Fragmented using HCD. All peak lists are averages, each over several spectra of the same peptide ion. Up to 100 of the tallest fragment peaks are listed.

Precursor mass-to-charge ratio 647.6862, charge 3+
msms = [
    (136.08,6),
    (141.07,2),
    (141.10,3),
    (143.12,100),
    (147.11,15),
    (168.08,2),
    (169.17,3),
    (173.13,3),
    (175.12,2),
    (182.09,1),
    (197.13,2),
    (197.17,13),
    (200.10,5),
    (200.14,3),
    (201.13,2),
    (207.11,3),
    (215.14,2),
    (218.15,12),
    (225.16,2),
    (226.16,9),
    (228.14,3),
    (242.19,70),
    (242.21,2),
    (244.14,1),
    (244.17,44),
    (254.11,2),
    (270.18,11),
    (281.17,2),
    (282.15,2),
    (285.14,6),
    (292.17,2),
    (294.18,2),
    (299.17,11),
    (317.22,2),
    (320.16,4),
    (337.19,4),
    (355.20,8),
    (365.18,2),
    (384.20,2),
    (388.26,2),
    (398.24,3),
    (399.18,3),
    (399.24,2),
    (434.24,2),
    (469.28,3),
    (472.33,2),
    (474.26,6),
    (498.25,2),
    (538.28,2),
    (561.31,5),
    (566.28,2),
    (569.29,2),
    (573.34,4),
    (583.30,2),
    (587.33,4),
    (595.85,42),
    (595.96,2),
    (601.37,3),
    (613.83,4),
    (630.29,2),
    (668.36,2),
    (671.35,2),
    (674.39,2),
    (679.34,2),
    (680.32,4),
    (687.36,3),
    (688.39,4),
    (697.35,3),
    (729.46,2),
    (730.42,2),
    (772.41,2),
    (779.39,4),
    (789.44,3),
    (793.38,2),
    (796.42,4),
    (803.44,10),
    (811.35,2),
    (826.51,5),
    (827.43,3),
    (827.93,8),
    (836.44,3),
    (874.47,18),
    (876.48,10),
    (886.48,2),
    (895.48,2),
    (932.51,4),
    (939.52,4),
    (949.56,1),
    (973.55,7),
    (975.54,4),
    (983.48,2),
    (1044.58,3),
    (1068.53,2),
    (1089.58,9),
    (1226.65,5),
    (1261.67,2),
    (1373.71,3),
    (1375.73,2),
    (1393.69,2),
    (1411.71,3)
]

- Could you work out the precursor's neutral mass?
  1940.037 Da, obtained as 3 × (m/z − 1.00728).

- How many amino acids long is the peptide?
  Its length is 17 residues.

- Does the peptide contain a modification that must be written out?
  Yes, specifically carbamidomethylation on the N-terminus.

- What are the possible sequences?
  [Carbamidomethyl]-LVQAVFHNVSTTITEPK 0.99

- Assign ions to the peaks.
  {"143.12": "a1", "147.11": "y1", "197.13": "internal TI-H2O", "200.10": "internal QA", "200.14": "internal VQ-CO", "215.14": "internal TI", "226.16": "y2-H2O", "228.14": "internal VQ", "242.19": "a2", "244.17": "y2", "270.18": "b2", "285.14": "internal FH", "294.18": "y5++", "299.17": "internal VQA", "355.20": "y3-H2O", "384.20": "internal VFH", "398.24": "b3", "399.18": "internal FHN", "469.28": "b4", "474.26": "y4", "498.25": "internal VFHN", "587.33": "y5", "613.83": "y11++", "671.35": "y6-NH3", "687.36": "y12++", "688.39": "y6", "772.41": "y14++", "789.44": "y7", "827.43": "y15-H2O++", "827.93": "y15-NH3++", "836.44": "y15++", "876.48": "y8", "975.54": "y9", "1089.58": "y10", "1226.65": "y11", "1373.71": "y12"}

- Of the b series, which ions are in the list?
  b2, b3 and b4.

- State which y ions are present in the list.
  y1, y2, y4, y5, y6, y7, y8, y9, y10, y11, y12, y14 and y15.

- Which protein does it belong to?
  Type I restriction enzyme EcoKI methylase subunit (hsdM, P08957), residues 85 to 101.